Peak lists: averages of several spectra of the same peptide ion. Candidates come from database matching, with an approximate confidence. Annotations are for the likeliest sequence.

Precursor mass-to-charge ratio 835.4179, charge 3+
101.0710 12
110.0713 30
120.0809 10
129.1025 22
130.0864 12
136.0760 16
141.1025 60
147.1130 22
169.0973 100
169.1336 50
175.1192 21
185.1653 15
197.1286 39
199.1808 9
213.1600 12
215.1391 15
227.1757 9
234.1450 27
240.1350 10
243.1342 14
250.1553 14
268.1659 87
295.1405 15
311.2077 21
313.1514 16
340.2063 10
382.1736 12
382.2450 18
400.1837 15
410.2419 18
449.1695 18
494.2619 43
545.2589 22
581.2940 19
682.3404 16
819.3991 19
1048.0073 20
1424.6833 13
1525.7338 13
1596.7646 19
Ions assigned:
y1 147.1130
y2 234.1450
y4 494.2619
y5 581.2940
y6 682.3404
y7 819.3991
y13 1424.6833
y14 1525.7338
y15 1596.7646
y20^2 1048.0073
b2 169.0973
b3 268.1659
b5 410.2419
y1-18 129.1025
y1-17 130.0864
b3-18 250.1553
a2 141.1025
a5 382.2450
PV-28 internal 169.1336
PV internal 197.1286
AAP internal 240.1350
PSQ-18 internal 295.1405
PSQ internal 313.1514
PSQS internal 400.1837
immonium Q 101.0710
immonium H 110.0713
immonium Y 136.0760
Peptide: APVAAPSQSVATGAVNEIHTSPYSK with a sodium ion in place of a proton (+21.982 Da); the site is not settled
Assignment confidence: almost certain, 99%

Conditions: Derived from Escherichia coli. Fragmented using HCD.